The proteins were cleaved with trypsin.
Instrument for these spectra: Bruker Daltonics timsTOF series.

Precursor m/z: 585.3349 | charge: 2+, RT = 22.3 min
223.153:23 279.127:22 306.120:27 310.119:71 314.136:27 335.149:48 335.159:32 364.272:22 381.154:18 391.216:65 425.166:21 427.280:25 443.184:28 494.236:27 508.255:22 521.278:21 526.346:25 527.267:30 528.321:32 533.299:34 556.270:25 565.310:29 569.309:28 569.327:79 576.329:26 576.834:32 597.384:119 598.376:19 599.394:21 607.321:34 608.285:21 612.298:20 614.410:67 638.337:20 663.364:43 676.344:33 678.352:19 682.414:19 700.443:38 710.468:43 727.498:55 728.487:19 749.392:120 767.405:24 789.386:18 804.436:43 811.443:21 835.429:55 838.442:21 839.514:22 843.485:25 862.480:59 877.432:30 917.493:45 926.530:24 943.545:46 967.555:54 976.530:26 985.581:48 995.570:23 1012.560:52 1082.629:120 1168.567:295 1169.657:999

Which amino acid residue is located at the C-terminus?
That is arginine (R).

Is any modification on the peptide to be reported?
No, none to report.

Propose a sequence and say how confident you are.
SPEEIAVLRR
Confidence: near certain, 99%

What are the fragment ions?
b3 314.136, b4-18 425.166, y3-17 427.280, b4 443.184, y4-17 526.346, y9-17^2 533.299, b5 556.270, parent-18^2 576.329, parent-17^2 576.834, y5-17 597.384, y5 614.410, y6-17 710.468, y6 727.498, y7-17 839.514, y8-18 967.555, y8 985.581, b9 995.570, y9 1082.629

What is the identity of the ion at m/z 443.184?
The ion b4 accounts for m/z 443.184: the first 4 residues (SPEE), charge 1+.

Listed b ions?
b3, b4, b5 and b9.

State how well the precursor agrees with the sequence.
Since the calculated m/z is 585.3355, the error works out to -1.0 ppm.

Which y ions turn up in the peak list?
y5, y6, y8 and y9.